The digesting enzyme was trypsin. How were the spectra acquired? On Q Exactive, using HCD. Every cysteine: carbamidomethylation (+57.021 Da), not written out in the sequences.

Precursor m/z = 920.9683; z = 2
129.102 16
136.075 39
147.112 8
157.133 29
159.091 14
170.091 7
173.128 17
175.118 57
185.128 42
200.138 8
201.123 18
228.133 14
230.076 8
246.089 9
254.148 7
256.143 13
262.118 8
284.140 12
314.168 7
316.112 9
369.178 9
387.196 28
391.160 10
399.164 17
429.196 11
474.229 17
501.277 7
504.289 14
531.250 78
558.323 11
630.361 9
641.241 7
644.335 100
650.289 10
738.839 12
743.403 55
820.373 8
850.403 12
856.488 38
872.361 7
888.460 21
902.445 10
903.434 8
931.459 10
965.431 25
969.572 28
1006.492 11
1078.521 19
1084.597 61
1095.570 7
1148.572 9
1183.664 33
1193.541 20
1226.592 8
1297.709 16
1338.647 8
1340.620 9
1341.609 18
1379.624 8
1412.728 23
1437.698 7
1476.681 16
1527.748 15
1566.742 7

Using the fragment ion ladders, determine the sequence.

Taking the precursor at m/z 920.9683 with its charge of 2+, we get a neutral mass of 1839.922 Da.

y series | from C-terminus | start H2O + H+ (19.018):
y1 175.118: +156.100 = R
y3 387.196: +212.078 = perhaps D + P (order unknown)
y4 474.229: +87.033 = S
y5 531.250: +57.021 = G
y6 644.335: +113.085 = L/I
y7 743.403: +99.068 = V
y8 856.488: +113.085 = L/I
y9 969.572: +113.084 = L/I
y10 1084.597: +115.025 = D
y11 1183.664: +99.067 = V
y12 1297.709: +114.045 = N
y13 1412.728: +115.019 = perhaps D
y14 1527.748: +115.020 = D
Step from the last y ion to MH+: 313.18 = an unresolved gap

The b series goes from the N-terminus, and its starting value is a proton (1.007):
b2 185.128: +184.121 = perhaps A + L/I (order unknown)
b3 314.168: +129.040 = E
b4 429.196: +115.028 = D
b? 872.361: +443.165 = an unresolved gap

These singly charged ions give only part of the sequence: {184.121}ED{115.019}NVDLLVLGS{212.078}R. Read L as L or I.

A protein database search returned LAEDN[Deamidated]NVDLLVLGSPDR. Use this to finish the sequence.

LA accounts for the 184.121 gap (calc. 184.121).
N[Deamidated] accounts for the 115.019 gap (calc. 115.027).
PD accounts for the 212.078 gap (calc. 212.080).
Total: 1839.921 Da calculated, 1839.922 Da from the precursor.

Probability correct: 98%
Annotation:
157.133: a2
175.118: y1
185.128: b2
230.076: int(N[Deamidated]N)
314.168: b3
316.112: int(AED)
387.196: y3
429.196: b4
474.229: y4
531.250: y5
641.241: b6-NH3
644.335: y6
743.403: y7
856.488: y8
872.361: b8
969.572: y9
1084.597: y10
1183.664: y11
1297.709: y12
1412.728: y13
1437.698: b14-NH3
1527.748: y14